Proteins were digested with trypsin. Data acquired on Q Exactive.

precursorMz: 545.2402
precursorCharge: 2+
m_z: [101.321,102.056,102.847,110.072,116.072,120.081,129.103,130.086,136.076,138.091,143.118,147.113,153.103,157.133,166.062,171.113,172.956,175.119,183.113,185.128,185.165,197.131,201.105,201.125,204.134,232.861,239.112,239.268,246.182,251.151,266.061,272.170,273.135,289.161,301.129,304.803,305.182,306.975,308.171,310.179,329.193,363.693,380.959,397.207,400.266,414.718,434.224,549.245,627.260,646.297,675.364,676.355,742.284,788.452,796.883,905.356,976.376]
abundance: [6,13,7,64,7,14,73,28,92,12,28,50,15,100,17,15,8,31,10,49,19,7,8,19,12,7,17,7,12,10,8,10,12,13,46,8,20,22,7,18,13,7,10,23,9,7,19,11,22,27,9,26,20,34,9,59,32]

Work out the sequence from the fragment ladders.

At charge 2+, a precursor m/z of 545.2402 gives a neutral mass of 1088.466 Da.

Series: y; read from: C-terminus; start: water plus a proton (19.018):
y1 147.113: +128.095 = K
y2 310.179: +163.066 = Y
y3 397.207: +87.028 = S
y5 627.260: +230.053 = perhaps D + D
y6 742.284: +115.024 = D
y7 905.356: +163.072 = Y
y8 976.376: +71.020 = A
End of the y ladder to MH+: 113.10 = L/I

That gives LAYD<230.053>SYK; these steps do not settle the rest. L = Leu or Ile.

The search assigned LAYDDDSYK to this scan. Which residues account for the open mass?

230.053 = DD (calculated 230.054)
The peptide's calculated mass is 1088.466 Da.

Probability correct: 99%
Fragment matches:
129.103 → y1-H2O
130.086 → y1-NH3
136.076 → Imm-Y
147.113 → y1
157.133 → a2
185.128 → b2
310.179 → y2
397.207 → y3
627.260 → y5
742.284 → y6
905.356 → y7
976.376 → y8